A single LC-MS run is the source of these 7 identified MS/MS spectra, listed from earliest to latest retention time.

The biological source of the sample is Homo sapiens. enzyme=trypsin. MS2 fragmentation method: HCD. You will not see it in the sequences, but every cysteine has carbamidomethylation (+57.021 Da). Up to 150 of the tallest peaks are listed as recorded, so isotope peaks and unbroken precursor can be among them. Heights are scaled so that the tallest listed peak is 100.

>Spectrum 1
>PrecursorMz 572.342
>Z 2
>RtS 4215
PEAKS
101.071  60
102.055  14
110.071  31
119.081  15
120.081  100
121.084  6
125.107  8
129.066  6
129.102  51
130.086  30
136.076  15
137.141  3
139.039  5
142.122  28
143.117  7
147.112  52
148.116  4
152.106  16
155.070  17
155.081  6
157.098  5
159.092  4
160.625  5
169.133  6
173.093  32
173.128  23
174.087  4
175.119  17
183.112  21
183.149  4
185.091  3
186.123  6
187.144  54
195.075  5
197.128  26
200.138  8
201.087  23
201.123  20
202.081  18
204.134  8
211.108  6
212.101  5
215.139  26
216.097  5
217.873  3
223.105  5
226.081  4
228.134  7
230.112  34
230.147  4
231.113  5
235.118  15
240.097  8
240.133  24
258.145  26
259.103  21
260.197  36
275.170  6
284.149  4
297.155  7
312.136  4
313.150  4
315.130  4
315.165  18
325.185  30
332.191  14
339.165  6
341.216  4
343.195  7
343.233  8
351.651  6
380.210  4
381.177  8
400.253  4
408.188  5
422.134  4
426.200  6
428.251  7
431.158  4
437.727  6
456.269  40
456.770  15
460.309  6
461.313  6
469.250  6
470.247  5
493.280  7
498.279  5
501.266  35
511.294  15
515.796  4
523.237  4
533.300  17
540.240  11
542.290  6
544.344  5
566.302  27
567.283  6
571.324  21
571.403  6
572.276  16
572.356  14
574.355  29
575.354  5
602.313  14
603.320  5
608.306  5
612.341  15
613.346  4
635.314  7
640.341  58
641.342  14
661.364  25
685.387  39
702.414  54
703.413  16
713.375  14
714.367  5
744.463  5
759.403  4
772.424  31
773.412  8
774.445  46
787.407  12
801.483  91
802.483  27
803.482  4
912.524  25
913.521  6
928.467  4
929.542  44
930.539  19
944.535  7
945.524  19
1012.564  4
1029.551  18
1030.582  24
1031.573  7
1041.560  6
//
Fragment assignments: 147.112 -> y1 | 260.197 -> y2 | 460.309 -> y4 | 574.355 -> y5 | 702.414 -> y6 | 801.483 -> y7 | 929.542 -> y8 | 1030.582 -> y9 | 515.796 -> y9^2 | 215.139 -> b2 | 343.195 -> b3 | 129.102 -> y1-18 | 130.086 -> y1-17 | 685.387 -> y6-17 | 456.269 -> y8-18^2 | 197.128 -> b2-18 | 325.185 -> b3-18 | 187.144 -> a2 | 297.155 -> NSL-18 internal | 315.165 -> NSL internal | 428.251 -> NSLL internal | 101.071 -> Imm-Q | 148.116 -> y1 isotope | 456.770 -> y8-18^2 isotope | 575.354 -> y5 isotope | 703.413 -> y6 isotope | 802.483 -> y7 isotope | 803.482 -> y7 2nd isotope | 930.539 -> y8 isotope
Candidate: LTQVQNSLLK
Confidence: 99%
Close rivals: none

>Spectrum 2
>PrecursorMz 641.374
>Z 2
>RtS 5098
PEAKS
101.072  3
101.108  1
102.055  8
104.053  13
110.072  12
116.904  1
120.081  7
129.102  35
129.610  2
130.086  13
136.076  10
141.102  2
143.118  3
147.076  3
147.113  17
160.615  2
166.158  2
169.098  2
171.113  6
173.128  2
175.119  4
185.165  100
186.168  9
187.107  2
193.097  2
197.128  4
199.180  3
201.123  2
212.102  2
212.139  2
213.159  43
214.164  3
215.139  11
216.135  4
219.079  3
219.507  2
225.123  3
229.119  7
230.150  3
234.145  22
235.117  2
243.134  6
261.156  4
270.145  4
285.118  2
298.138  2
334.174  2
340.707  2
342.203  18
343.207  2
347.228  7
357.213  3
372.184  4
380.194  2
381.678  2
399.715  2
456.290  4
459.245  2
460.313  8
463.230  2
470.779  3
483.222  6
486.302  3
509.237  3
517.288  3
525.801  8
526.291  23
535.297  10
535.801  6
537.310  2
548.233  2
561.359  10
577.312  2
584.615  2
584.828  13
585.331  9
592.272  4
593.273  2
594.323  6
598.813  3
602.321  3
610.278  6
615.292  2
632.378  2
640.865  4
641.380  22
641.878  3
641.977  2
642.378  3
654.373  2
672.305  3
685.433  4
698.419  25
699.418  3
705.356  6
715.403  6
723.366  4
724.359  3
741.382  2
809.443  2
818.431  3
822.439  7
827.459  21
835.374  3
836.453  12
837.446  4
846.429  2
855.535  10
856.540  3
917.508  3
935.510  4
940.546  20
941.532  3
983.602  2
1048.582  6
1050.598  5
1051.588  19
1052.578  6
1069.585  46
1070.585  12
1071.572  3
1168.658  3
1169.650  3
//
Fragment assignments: 147.113 -> y1 | 234.145 -> y2 | 347.228 -> y3 | 460.313 -> y4 | 561.359 -> y5 | 698.419 -> y6 | 827.459 -> y7 | 940.546 -> y8 | 470.779 -> y8^2 | 1069.585 -> y9 | 535.297 -> y9^2 | 1168.658 -> y10 | 584.828 -> y10^2 | 213.159 -> b2 | 342.203 -> b3 | 822.439 -> b7 | 935.510 -> b8 | 129.102 -> y1-18 | 130.086 -> y1-17 | 216.135 -> y2-18 | 340.707 -> y6-18^2 | 809.443 -> y7-18 | 1051.588 -> y9-18 | 526.291 -> y9-18^2 | 917.508 -> b8-18 | 185.165 -> a2 | 173.128 -> LS-28 internal | 197.128 -> TL-18 internal | 201.123 -> LS internal | 215.139 -> TL internal | 225.123 -> EL-18 internal | 229.119 -> VE internal | 243.134 -> EL internal | 380.194 -> LEH internal | 509.237 -> ELEH internal | 101.108 -> Imm-K | 102.055 -> Imm-E | 110.072 -> Imm-H | 186.168 -> a2 isotope | 214.164 -> b2 isotope | 343.207 -> b3 isotope | 535.801 -> y9^2 isotope | 585.331 -> y10^2 isotope | 699.418 -> y6 isotope | 1070.585 -> y9 isotope
Candidate: LVELEHTLLSK
Confidence: 99%
Close rivals: none

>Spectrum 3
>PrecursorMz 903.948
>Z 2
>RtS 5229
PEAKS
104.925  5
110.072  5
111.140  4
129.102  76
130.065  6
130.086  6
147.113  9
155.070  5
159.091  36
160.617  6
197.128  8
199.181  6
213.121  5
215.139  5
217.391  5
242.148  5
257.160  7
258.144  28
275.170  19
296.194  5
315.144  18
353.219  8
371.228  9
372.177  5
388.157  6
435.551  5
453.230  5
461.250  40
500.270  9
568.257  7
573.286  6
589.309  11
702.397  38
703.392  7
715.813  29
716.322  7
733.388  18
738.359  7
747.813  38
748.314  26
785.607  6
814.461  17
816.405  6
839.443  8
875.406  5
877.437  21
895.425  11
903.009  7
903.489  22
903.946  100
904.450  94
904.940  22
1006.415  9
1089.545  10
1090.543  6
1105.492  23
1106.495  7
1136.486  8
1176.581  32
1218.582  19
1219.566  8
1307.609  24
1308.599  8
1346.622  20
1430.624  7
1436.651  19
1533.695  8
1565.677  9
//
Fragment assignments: 147.113 -> y1 | 275.170 -> y2 | 461.250 -> y3 | 589.309 -> y4 | 702.397 -> y5 | 1089.545 -> y8 | 1176.581 -> y9 | 1307.609 -> y10 | 1436.651 -> y11 | 1565.677 -> y12 | 371.228 -> b3 | 500.270 -> b4 | 1006.415 -> b8 | 1105.492 -> b9 | 1218.582 -> b10 | 1346.622 -> b11 | 129.102 -> y1-18 | 130.086 -> y1-17 | 257.160 -> y2-18 | 258.144 -> y2-17 | 353.219 -> b3-18 | 895.425 -> parent-17^2 | 903.946 -> parent^2 | 242.148 -> LQ internal | 315.144 -> QW internal | 372.177 -> LEE internal | 159.091 -> Imm-W | 904.450 -> parent^2 isotope | 1090.543 -> y8 isotope | 1106.495 -> b9 isotope
Candidate: KLEEMSCQVLQWQK
Confidence: 99%
Close rivals: none

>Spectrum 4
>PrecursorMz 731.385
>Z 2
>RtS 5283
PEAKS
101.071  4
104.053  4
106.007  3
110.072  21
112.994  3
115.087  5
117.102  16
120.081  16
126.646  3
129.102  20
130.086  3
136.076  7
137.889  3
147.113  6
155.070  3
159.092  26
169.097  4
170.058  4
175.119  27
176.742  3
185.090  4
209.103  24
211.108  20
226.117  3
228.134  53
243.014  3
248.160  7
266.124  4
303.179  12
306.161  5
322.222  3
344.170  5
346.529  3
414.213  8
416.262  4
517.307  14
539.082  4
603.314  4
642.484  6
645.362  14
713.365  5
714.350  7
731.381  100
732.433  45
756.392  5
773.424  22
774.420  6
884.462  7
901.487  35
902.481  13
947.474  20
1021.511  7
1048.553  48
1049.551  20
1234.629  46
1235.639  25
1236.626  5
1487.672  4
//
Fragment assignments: 175.119 -> y1 | 303.179 -> y2 | 416.262 -> y3 | 517.307 -> y4 | 645.362 -> y5 | 773.424 -> y6 | 901.487 -> y7 | 1048.553 -> y8 | 1234.629 -> y9 | 228.134 -> b2 | 414.213 -> b3 | 756.392 -> y6-17 | 884.462 -> y7-17 | 211.108 -> b2-17 | 731.381 -> parent^2 | 101.071 -> Imm-Q | 120.081 -> Imm-F | 159.092 -> Imm-W | 1049.551 -> y8 isotope | 1235.639 -> y9 isotope
Candidate: VQWFQQQTLQR
Confidence: 99%
Close rivals: none

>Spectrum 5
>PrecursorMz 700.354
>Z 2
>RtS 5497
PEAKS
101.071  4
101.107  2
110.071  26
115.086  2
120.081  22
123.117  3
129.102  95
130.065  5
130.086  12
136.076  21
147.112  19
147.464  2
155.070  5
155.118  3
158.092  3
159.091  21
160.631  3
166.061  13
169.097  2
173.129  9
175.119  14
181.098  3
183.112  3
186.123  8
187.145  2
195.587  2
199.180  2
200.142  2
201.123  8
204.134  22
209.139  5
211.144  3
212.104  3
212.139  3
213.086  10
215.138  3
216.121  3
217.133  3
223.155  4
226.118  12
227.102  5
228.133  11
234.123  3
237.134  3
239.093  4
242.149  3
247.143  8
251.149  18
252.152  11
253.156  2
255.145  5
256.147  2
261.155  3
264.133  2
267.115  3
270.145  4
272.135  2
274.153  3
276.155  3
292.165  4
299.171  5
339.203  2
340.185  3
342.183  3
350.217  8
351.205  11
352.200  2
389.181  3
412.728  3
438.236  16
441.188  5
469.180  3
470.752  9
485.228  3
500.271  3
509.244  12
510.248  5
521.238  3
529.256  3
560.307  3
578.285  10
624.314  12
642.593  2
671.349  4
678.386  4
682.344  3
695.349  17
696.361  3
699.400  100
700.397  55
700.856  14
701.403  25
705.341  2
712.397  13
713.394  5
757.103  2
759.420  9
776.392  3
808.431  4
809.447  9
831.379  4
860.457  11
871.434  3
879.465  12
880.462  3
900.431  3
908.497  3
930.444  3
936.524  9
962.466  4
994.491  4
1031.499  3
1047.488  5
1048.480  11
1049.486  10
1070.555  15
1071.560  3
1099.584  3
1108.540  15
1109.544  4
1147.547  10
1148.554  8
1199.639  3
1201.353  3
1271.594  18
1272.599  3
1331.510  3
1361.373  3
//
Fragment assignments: 147.112 -> y1 | 204.134 -> y2 | 351.205 -> y3 | 438.236 -> y4 | 624.314 -> y5 | 695.349 -> y6 | 808.431 -> y7 | 879.465 -> y8 | 994.491 -> y9 | 1108.540 -> y10 | 1271.594 -> y11 | 292.165 -> b2 | 521.238 -> b4 | 776.392 -> b7 | 962.466 -> b8 | 129.102 -> y1-18 | 130.086 -> y1-17 | 186.123 -> y2-18 | 274.153 -> b2-18 | 389.181 -> b3-17 | 1031.499 -> b9-18 | 101.107 -> a1 | 120.081 -> Imm-F | 136.076 -> Imm-Y | 159.091 -> Imm-W | 880.462 -> y8 isotope | 1109.544 -> y10 isotope | 1272.599 -> y11 isotope
Candidate: KYNDALAWSFGK
Confidence: 99%
Close rivals: none

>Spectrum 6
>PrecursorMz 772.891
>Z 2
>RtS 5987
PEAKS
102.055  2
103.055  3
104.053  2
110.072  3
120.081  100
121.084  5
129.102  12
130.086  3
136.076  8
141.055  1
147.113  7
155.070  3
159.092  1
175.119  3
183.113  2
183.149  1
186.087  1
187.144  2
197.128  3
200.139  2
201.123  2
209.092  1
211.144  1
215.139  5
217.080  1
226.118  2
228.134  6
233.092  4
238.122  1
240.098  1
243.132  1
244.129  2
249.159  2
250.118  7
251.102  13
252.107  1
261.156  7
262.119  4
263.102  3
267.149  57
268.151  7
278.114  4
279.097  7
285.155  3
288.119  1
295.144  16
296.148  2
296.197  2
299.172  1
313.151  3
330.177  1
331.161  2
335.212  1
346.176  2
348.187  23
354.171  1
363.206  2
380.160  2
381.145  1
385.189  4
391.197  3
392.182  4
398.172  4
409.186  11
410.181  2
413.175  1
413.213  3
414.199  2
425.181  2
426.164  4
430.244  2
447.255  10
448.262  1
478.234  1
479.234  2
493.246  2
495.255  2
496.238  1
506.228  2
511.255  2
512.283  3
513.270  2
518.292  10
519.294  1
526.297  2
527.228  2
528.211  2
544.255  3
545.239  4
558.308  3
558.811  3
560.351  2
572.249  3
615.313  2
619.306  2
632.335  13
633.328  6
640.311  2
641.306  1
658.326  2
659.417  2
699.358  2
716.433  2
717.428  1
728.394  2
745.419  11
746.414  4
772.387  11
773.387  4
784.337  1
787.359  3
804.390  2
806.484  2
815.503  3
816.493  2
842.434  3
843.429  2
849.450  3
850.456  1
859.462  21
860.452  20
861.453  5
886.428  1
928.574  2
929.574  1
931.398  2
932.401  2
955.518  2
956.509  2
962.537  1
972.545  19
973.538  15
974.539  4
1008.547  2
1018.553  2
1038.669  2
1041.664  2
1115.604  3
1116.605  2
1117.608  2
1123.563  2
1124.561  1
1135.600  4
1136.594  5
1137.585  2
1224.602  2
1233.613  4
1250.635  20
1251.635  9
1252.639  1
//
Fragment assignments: 147.113 -> y1 | 261.156 -> y2 | 348.187 -> y3 | 447.255 -> y4 | 518.292 -> y5 | 632.335 -> y6 | 745.419 -> y7 | 860.452 -> y8 | 1136.594 -> y10 | 1250.635 -> y11 | 699.358 -> y12^2 | 295.144 -> b2 | 409.186 -> b3 | 572.249 -> b4 | 129.102 -> y1-18 | 130.086 -> y1-17 | 244.129 -> y2-17 | 330.177 -> y3-18 | 331.161 -> y3-17 | 615.313 -> y6-17 | 728.394 -> y7-17 | 842.434 -> y8-18 | 955.518 -> y9-18 | 956.509 -> y9-17 | 1233.613 -> y11-17 | 267.149 -> a2 | 544.255 -> a4 | 186.087 -> NA internal | 200.139 -> LN-28 internal | 228.134 -> LN internal | 250.118 -> NY-28 internal | 262.119 -> FN internal | 278.114 -> NY internal | 285.155 -> NAV internal | 299.172 -> LNA internal | 391.197 -> NYI internal | 392.182 -> YIN(+0.98) internal | 414.199 -> N(+0.98)LNA internal | 425.181 -> FNY internal | 506.228 -> NYIN(+0.98) internal | 120.081 -> Imm-F | 136.076 -> Imm-Y | 121.084 -> Imm-F isotope | 268.151 -> a2 isotope | 296.148 -> b2 isotope | 448.262 -> y4 isotope | 519.294 -> y5 isotope | 861.453 -> y8 isotope | 1251.635 -> y11 isotope | 1252.639 -> y11 2nd isotope
Candidate: FFNYIN(+0.98)LNAVSNK
Confidence: 95%
Close rivals: none

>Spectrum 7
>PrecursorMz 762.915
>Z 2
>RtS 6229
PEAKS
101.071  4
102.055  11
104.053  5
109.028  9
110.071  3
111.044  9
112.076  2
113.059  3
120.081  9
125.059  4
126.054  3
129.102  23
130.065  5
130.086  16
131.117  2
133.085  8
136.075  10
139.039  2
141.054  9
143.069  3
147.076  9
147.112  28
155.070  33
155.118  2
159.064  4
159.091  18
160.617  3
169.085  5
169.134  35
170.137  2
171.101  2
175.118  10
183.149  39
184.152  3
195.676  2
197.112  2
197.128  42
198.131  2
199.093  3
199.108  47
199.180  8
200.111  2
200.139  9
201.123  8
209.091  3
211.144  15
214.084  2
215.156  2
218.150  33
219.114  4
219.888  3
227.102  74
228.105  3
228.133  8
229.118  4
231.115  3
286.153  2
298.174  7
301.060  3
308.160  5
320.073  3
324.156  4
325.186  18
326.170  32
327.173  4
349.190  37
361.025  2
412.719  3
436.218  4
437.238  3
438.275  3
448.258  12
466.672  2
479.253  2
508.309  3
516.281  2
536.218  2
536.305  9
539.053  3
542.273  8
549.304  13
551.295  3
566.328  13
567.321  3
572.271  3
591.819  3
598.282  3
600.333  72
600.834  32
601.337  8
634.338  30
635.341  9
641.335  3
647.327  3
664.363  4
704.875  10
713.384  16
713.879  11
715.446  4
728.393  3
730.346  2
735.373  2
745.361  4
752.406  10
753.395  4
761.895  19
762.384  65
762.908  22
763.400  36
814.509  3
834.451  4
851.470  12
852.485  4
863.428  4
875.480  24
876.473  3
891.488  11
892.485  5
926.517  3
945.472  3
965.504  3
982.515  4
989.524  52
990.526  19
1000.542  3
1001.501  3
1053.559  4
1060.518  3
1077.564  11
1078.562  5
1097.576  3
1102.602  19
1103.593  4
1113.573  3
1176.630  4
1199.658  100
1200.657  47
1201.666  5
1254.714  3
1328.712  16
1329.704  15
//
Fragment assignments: 147.112 -> y1 | 218.150 -> y2 | 349.190 -> y3 | 448.258 -> y4 | 634.338 -> y5 | 875.480 -> y7 | 989.524 -> y8 | 1102.602 -> y9 | 1199.658 -> y10 | 600.333 -> y10^2 | 1328.712 -> y11 | 713.384 -> y12^2 | 197.128 -> b2 | 326.170 -> b3 | 536.305 -> b5 | 891.488 -> b8 | 1077.564 -> b9 | 1176.630 -> b10 | 129.102 -> y1-18 | 130.086 -> y1-17 | 200.139 -> y2-18 | 201.123 -> y2-17 | 745.361 -> y6-17 | 591.819 -> y10-17^2 | 704.875 -> y12-17^2 | 308.160 -> b3-18 | 169.134 -> a2 | 298.174 -> a3 | 508.309 -> a5 | 183.149 -> PI-28 internal | 199.108 -> PE-28 internal | 209.091 -> PE-18 internal | 211.144 -> PI internal | 227.102 -> PE internal | 228.133 -> IN internal | 231.115 -> VM internal | 286.153 -> WV internal | 324.156 -> PEP internal | 325.186 -> PIN internal | 437.238 -> PEPI internal | 542.273 -> NLQW internal | 566.328 -> PINLQ internal | 664.363 -> PEPINL internal | 752.406 -> PINLQW internal | 101.071 -> Imm-Q | 102.055 -> Imm-E | 104.053 -> Imm-M | 159.091 -> Imm-W | 170.137 -> a2 isotope | 184.152 -> PI-28 internal isotope | 198.131 -> b2 isotope | 200.111 -> PE-28 internal isotope | 228.105 -> PE internal isotope | 327.173 -> b3 isotope | 600.834 -> y10^2 isotope | 601.337 -> y10^2 2nd isotope | 635.341 -> y5 isotope | 892.485 -> b8 isotope | 990.526 -> y8 isotope | 1078.562 -> b9 isotope | 1200.657 -> y10 isotope | 1201.666 -> y10 2nd isotope
Candidate: VPEPINLQWVMAK
Confidence: 99%
Close rivals: none